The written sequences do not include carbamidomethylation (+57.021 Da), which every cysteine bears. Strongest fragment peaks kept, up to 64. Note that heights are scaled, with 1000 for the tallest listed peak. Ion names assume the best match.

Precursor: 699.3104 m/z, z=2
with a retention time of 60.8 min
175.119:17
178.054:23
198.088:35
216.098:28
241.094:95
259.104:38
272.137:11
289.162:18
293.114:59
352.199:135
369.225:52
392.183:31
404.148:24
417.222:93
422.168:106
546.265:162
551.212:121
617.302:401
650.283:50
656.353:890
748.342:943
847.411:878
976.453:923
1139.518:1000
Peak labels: 175.119 (y1 +R) | 289.162 (y2 +N) | 417.222 (y3 +Q) | 546.265 (y4 +E) | 617.302 (y5 +A) | 748.342 (y6 +M) | 847.411 (y7 +V) | 976.453 (y8 +E) | 1139.518 (y9 +Y) | 259.104 (b2 +(+43.01)-SQ) | 422.168 (b3 +Y) | 551.212 (b4 +E) | 650.283 (b5 +V) | 272.137 (y2-NH3) | 241.094 (b2-H2O) | 293.114 (internal-YE) | 392.183 (internal-YEV)
Sequences that fit: {"(+43.01)-SQYEVMAEQNR": "very likely, 90%"}
PTMs: carbamylation on the N-terminus
Elemental formula: C56H88N18O22S
Precursor mass error: +1.5 ppm
Explained intensity: 81%
Cleavages seen: 9 of 10
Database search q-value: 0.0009
Protein: Keratin, type I cytoskeletal 19 (KRT19, P08727)

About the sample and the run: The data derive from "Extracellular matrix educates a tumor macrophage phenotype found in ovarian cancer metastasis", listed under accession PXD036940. The sample analysed here came from Homo sapiens. Conditions of this sample: clinical group: ovarian cancer metastasis; extract: ECM enrichment, urea solubilization, trypsin digest. The digest was prepared with trypsin. The mass spectrometer used for acquisition was Q Exactive.